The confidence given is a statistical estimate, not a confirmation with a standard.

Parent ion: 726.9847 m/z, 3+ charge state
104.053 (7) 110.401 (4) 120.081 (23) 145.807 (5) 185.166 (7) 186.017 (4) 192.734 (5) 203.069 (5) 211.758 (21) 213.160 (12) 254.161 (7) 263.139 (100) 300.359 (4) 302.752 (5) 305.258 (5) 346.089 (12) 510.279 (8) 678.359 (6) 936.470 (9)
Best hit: RPQQPASNGFEDMDDDIPF, probability 0.90
Elemental formula: C93H135N25O34S | Monoisotopic mass: 2177.9324 Da | Explained intensity: 66% | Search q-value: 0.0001 | Order not shown by the fragments: R1-P2, P5-G9, F10-I17, P18-F19
Assignments:
  263.14 y2
  254.16 b2
  510.28 b4
  936.47 b9
  346.09 int(DDD)
  104.05 imm. M
  120.08 imm. F

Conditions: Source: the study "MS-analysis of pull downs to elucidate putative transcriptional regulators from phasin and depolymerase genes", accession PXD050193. The sample was obtained from Cupriavidus necator H16. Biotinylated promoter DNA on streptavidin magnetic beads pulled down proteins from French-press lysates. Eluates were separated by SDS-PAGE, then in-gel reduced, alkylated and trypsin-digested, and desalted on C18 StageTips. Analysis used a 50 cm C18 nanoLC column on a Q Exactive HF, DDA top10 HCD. The sample: strain: Re2058/pCB113 (derived from H16); material: promoter pull-down eluate from crude protein extract; medium: mineral salts medium with canola oil and urea; treatment: promoter DNA pull-down. Proteins were proteolysed with trypsin. The peptides were measured on Q Exactive HF. The peak lists were processed by MaxQuant, which moves fragments of known charge to their 1+ m/z.